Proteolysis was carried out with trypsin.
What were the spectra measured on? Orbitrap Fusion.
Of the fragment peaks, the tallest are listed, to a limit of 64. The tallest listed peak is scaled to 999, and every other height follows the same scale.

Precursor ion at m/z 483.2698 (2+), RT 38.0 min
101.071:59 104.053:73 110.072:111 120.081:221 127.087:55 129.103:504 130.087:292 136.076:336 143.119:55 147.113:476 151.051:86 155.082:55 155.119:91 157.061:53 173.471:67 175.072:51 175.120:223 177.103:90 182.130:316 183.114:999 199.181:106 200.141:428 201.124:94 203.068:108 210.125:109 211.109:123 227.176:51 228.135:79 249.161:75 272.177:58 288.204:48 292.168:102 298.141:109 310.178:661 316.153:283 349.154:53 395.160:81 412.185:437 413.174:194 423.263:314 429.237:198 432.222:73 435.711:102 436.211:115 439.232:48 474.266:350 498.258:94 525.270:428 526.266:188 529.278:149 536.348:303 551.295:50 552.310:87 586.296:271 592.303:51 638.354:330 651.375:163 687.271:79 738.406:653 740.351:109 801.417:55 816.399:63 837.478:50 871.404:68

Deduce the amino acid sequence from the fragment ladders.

Precursor neutral mass is 964.525 Da (m/z 483.2698, charge state 2+).

y series, C-terminal residue first, counted from water plus a proton (19.018):
y1 147.113: +128.095 = K
y2 310.178: +163.065 = Y
y3 423.263: +113.085 = L/I
y4 536.348: +113.085 = L/I
y5 651.375: +115.027 = D
y6 738.406: +87.031 = S
y7 837.478: +99.072 = V
Remainder from the last y ion to MH+: 128.05 = Q

matched_peptide = QVSDILYK; calculated_mass = 964.523 Da. Telling L from I takes more than these masses.

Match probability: 0.99
Ion assignments:
* 147.11 = y1
* 310.18 = y2
* 423.26 = y3
* 536.35 = y4
* 651.38 = y5
* 738.41 = y6
* 837.48 = y7
* 228.14 = b2
* 129.10 = y1-H2O
* 130.09 = y1-NH3
* 292.17 = y2-H2O
* 210.13 = b2-H2O
* 211.11 = b2-NH3
* 298.14 = b3-NH3
* 412.19 = b4-H2O
* 525.27 = b5-H2O
* 638.35 = b6-H2O
* 801.42 = b7-H2O
* 101.07 = a1
* 200.14 = a2
* 474.27 = p-H2O++
* 175.07 = internal SD-CO
* 199.18 = internal IL-CO
* 203.07 = internal SD
* 227.18 = internal IL
* 316.15 = internal SDI
* 429.24 = internal SDIL
* 136.08 = Imm-Y